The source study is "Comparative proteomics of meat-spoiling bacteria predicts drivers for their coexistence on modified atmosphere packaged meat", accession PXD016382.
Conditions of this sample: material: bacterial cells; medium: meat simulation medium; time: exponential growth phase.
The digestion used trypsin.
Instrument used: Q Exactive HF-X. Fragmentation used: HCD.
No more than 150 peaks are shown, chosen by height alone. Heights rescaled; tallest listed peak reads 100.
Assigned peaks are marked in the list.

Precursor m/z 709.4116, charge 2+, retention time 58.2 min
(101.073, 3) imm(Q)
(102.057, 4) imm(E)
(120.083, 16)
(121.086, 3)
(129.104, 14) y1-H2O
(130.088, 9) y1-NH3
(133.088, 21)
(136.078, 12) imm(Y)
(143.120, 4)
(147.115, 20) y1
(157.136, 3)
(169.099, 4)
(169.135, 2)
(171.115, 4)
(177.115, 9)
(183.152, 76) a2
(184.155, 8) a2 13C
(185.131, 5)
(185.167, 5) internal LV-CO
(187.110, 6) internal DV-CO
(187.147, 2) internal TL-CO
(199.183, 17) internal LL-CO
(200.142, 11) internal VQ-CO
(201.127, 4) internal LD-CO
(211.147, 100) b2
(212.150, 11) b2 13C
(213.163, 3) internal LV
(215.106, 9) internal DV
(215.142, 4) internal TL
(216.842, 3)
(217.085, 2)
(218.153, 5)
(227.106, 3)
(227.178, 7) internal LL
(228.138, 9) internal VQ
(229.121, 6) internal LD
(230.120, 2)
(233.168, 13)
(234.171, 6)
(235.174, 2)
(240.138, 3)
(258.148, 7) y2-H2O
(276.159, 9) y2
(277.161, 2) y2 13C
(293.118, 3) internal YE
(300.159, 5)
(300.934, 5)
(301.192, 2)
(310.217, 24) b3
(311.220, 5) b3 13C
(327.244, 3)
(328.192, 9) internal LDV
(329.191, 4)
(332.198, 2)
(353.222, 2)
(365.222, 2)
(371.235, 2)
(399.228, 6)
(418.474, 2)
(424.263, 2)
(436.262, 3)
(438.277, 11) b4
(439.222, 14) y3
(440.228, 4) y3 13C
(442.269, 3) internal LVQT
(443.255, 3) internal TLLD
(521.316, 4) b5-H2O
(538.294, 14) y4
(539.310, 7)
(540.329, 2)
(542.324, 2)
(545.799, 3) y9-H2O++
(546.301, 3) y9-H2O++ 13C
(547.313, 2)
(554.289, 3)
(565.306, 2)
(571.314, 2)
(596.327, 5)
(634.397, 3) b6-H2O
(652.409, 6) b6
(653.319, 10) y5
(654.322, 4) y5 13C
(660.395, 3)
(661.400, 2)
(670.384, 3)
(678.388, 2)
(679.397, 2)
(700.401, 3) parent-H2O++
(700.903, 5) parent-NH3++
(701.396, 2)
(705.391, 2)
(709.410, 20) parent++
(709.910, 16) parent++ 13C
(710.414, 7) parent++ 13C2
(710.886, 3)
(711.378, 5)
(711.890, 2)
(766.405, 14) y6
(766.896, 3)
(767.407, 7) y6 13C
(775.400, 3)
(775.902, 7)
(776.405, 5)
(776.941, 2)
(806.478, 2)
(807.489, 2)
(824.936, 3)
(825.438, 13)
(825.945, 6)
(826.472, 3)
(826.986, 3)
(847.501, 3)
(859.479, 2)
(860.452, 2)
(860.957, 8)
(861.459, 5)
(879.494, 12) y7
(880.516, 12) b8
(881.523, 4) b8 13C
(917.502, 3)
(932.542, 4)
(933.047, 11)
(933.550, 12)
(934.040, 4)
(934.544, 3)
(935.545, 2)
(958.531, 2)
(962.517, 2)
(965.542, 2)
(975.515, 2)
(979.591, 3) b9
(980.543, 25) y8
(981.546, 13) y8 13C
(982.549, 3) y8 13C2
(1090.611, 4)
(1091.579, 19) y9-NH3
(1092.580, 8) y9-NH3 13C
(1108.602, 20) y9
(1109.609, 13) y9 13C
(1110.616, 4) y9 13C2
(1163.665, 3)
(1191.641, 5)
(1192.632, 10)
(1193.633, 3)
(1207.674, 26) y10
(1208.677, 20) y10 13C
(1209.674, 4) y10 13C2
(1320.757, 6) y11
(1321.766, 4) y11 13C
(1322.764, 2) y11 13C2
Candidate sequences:
  PLVQTLLDVYEK - almost certain, 99%
Elemental formula: C66H108N14O20
Explained intensity: 68%
Bonds covered: 11 of 11
Specificity: one end was not made by the enzyme
Order not shown by the fragments: none